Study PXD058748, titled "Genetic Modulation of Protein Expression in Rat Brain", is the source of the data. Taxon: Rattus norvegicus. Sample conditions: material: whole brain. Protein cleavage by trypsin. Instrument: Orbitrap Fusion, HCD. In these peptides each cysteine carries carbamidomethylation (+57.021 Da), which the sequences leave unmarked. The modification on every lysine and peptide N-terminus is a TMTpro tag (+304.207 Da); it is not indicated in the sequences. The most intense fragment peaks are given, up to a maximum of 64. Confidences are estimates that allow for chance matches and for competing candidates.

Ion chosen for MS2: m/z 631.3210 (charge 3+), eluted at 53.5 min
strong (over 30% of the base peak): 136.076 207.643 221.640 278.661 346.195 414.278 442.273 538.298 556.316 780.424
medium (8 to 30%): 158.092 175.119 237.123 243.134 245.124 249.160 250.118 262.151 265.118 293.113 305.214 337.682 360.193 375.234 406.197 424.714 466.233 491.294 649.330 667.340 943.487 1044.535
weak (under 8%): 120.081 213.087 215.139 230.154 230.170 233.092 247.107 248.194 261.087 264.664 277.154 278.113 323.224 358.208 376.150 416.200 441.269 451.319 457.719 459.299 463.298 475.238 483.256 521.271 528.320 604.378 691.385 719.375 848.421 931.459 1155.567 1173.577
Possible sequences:
1) HNYETYLEYISR [0.99]
Calculated mass: 1890.9437 Da | Mass error: -1.3 ppm | Bonds covered: 11 of 11 | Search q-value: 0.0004 | Protein match: Membrane-associated guanylate kinase, WW and PDZ domain-containing protein 2 (Magi2, O88382) | Taxon: Rattus norvegicus
Annotation: b1 442.273, immonium Y 136.076, b2^2 278.661, b2 556.316, y4 538.298, b1^2 221.640, a1 414.278, y6 780.424, y5 667.340, y1 175.119, b5-18^2 466.233, whole tag 305.214, b3^2 360.193, y8 1044.535, int. YL-28 249.160, y7 943.487, int. YLE 406.197, int. TY 265.118, int. TY-28 237.123, y2-17 245.124, int. LE 243.134, b4^2 424.714, int. YE 293.113, int. NY-28 250.118, y2 262.151, y1-17 158.092, y3 375.234, y5-18 649.330, a2 528.320, y9 1173.577, b4-17^2 416.200, b3 719.375, int. YL 277.154, b5^2 475.238, int. LE-28 215.139, int. NY 278.113, y4-17 521.271, int. TY-18 247.107, a3 691.385, y3-17 358.208, y9-18 1155.567, b4 848.421, b5-18 931.459